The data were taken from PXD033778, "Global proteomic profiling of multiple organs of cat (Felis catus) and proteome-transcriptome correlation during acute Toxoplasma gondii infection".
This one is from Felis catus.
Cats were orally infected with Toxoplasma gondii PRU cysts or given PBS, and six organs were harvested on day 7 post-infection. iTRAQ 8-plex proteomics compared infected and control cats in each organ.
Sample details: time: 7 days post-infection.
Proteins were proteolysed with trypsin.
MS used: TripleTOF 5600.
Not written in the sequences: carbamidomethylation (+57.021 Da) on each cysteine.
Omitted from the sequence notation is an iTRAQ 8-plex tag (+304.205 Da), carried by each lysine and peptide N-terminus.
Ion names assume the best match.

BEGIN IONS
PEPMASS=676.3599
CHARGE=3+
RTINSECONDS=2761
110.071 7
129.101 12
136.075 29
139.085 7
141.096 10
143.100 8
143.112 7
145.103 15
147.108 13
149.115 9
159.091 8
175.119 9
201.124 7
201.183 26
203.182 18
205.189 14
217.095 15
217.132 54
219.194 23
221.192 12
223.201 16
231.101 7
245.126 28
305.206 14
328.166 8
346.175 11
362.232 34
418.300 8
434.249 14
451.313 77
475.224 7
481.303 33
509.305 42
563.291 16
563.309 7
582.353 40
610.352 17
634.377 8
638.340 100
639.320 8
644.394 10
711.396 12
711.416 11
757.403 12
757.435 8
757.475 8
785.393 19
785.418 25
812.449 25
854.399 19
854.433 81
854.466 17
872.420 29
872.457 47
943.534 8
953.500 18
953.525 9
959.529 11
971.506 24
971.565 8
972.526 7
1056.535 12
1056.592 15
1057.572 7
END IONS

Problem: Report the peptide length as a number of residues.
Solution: The peptide is 12 residues long.

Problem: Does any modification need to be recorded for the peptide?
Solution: Negative.

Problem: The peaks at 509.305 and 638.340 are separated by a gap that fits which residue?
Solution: The peaks are 129.035 apart, matching glutamate (E) with residue mass 129.043.

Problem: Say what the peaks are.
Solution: 451.313 = y1 +K; 582.353 = y2 +M; 711.396 = y3 +E; 812.449 = y4 +T; 959.529 = y5 +F; 362.232 = b1 +G; 509.305 = b2 +F; 638.340 = b3 +E; 785.418 = b4 +F; 872.457 = b5 +S; 971.506 = b6 +V; 854.433 = b5-H2O; 953.500 = b6-H2O; 481.303 = a2; 610.352 = a3; 217.132 = internal PF-CO; 245.126 = internal PF; 328.166 = internal PFT-H2O; 346.175 = internal PFT

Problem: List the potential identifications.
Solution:
1. GFEFSVPFTEMK (confident, 99%)

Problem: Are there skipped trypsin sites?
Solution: There are none.

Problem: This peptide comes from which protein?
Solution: Tenascin XB (TNXB, A0ABI7YZP1), residues 4077 to 4088.

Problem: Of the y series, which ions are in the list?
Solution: y1, y2, y3, y4 and y5.